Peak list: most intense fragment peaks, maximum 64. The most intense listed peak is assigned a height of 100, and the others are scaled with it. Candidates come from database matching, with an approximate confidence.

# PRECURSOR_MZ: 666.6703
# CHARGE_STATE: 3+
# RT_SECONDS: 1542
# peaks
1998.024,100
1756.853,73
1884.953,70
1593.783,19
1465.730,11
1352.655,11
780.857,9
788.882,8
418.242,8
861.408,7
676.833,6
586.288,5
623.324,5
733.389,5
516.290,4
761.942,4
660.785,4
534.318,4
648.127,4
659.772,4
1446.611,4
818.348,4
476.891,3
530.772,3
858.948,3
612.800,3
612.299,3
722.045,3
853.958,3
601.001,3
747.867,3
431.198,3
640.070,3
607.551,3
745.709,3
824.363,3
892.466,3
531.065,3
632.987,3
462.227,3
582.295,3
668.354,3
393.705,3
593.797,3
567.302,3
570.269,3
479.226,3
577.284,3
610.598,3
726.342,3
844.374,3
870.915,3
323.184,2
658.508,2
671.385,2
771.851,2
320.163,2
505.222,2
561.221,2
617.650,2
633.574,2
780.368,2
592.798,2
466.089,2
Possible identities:
* LKYQLEYEQNRDVGSR (90%)
Modifications: none
Calculated monoisotopic mass: 1996.9967 Da
Precursor mass error: -3.8 ppm
Intensity explained: 69%
Bond coverage: 8 of 15
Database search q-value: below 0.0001
Stretches of unproven order: Q4-L5, E8-R11, V13-R16
Assignments:
y7-NH3^2+: 393.71
y4: 418.24
b4-NH3: 516.29
y9^2+: 530.77
y14^3+: 586.29
y10^2+: 612.30
y10^2+ isotope: 612.80
y11^2+: 676.83
b11^2+: 733.39
y13-NH3^2+: 788.88
y11: 1352.66
b11: 1465.73
y13: 1593.78
y14: 1756.85
y15: 1884.95
precursor: 1998.02

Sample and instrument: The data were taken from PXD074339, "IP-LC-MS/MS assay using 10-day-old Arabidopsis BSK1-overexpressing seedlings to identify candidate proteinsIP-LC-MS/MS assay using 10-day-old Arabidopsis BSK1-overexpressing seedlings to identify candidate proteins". The sample originates from Arabidopsis thaliana. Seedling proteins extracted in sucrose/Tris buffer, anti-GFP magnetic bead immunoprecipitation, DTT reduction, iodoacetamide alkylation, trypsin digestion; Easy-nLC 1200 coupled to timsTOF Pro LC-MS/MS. Sample conditions: material: seedlings; time: 10 days; extract: anti-GFP immunoprecipitation. Protein digestion was performed with trypsin. Fragmentation: CID; instrument: timsTOF Pro.